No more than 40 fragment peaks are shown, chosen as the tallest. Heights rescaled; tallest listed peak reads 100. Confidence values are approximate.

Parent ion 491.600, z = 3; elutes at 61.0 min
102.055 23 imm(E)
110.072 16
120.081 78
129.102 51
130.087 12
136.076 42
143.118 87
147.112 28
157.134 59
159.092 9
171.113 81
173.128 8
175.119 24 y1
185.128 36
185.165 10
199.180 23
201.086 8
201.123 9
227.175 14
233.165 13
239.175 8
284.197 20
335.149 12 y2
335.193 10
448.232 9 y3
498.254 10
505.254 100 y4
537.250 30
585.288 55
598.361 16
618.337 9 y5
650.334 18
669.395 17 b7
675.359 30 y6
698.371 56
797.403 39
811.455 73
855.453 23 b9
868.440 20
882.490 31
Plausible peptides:
1. KAVELGAEGIGLC[Carbamidomethyl]R, probability 99%
Mods: carbamidomethylation on C13 | Explained intensity: 20% | Bond coverage: 7 of 13 | Observed mass: 1471.778 Da | Order not shown by the fragments: K1-A7

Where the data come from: Digestion was done with trypsin.